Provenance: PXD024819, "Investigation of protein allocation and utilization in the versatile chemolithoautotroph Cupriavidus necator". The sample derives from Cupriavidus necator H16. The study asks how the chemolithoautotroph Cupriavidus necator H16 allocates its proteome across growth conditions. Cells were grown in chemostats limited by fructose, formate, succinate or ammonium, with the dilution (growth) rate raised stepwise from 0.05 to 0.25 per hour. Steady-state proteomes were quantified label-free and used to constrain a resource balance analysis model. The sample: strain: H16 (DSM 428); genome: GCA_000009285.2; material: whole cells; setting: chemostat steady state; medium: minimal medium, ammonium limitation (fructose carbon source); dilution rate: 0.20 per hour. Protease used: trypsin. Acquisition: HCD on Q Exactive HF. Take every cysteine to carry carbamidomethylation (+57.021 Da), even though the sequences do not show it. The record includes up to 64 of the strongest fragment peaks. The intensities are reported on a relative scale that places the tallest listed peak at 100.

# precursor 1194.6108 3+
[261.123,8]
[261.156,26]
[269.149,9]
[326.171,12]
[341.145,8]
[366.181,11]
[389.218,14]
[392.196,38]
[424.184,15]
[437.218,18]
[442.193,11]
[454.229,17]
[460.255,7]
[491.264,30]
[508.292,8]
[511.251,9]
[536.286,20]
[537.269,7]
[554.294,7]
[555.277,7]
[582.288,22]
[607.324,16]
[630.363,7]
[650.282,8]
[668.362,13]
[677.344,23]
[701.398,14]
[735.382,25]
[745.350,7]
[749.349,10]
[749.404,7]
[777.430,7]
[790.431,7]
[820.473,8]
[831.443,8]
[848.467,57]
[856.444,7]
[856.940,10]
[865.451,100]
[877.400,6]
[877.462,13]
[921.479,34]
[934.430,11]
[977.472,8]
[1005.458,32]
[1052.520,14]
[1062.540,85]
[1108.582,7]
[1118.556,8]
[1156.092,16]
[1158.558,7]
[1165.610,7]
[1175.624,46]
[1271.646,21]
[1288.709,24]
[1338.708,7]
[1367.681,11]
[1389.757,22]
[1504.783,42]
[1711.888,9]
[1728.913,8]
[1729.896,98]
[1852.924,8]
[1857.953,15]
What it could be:
1) FAFAVAQLPYYPEVQGAPQN[+0.9840]TIIGGASLWVMGGK - high, 98%
Formula: C168H249N39O46S
Mass error: +1.1 ppm
Intensity explained: 83%
Bonds covered: 21 of 33
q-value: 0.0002
Source protein: sn-glycerol-3-phosphate-binding periplasmic protein UgpB (ugpB, Q0K995)
Taxon: Cupriavidus necator
Neutral mass: 3580.811 Da
Residues the ladder does not order: F1-F3, P9-Y10, P12-Q15, G16-A17, P18-Q19, G24-A26, G32-K34
Matched peaks: {"261.123": "int(PY)", "261.156": "y3", "326.171": "int(PEV)", "341.145": "int(PQN[+0.9840])", "366.181": "b3", "389.218": "int(AFAV)", "392.196": "y4", "424.184": "int(PYY)", "437.218": "b4", "442.193": "int(PQN[+0.9840]T)", "454.229": "int(PEVQ)", "491.264": "y5", "508.292": "a5", "511.251": "int(PEVQG)", "536.286": "b5", "537.269": "int(LPYY)", "555.277": "int(PQN[+0.9840]TI)", "582.288": "int(PEVQGA)", "607.324": "b6", "650.282": "int(PYYPE)", "668.362": "int(PQN[+0.9840]TII)", "677.344": "y6", "735.382": "b7", "749.349": "int(PYYPEV)", "790.431": "y7", "820.473": "a8", "831.443": "b8-NH3", "848.467": "b8", "856.444": "y17-H2O²⁺", "856.940": "y17-NH3²⁺", "865.451": "y17²⁺", "877.462": "y8", "1062.540": "y11", "1108.582": "b10", "1156.092": "y23²⁺", "1175.624": "y12", "1271.646": "b11", "1288.709": "y13", "1367.681": "y26²⁺", "1389.757": "y14", "1504.783": "y15", "1711.888": "y17-H2O", "1729.896": "y17", "1852.924": "b17", "1857.953": "y19"}